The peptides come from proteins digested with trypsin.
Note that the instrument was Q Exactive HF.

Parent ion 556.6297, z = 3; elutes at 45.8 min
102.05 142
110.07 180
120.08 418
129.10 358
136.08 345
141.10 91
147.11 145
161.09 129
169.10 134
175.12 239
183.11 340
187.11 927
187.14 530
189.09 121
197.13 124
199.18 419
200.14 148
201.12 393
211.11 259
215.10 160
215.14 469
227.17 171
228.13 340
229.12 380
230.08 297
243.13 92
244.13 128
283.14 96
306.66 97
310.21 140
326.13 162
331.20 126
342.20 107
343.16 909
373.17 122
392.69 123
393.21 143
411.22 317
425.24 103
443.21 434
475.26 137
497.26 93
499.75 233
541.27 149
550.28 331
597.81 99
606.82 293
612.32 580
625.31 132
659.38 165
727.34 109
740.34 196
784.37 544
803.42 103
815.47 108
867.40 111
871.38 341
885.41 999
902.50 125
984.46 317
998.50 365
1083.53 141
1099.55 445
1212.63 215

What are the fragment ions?
y1 +R 175.12, y4 +NVS 475.26, y5 +H 612.32, y5++ 306.66, y6 +D 727.34, y7 +G 784.37, y7++ 392.69, y8 +T 885.41, y8++ 443.21, y9 +L 998.50, y9++ 499.75, y10 +T 1099.55, y10++ 550.28, y11 +L 1212.63, y11++ 606.82, b2 +LN 228.13, b3 +D 343.16, y8-H2O 867.40, y10-H2O++ 541.27, y11-H2O++ 597.81, b2-NH3 211.11, b3-NH3 326.13, a2 200.14, VS-H2O internal 169.10, VS internal 187.11, LT-CO internal 187.14, LT-H2O internal 197.13, IL-CO internal 199.18, DI-CO internal 201.12, LT internal 215.14, IL internal 227.17, DI internal 229.12, ND internal 230.08, DIL internal 342.20, immonium H 110.07

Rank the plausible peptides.
1. LNDILTLTGDHNVSR - 99%
Apparently also in the isolation window: DVSGVEVLMDQHQGR/3 at m/z 557.27, with b2 215.10, y4 497.26, y5 625.31, y6 740.34, y7 871.38, y8 984.46, y9 1083.53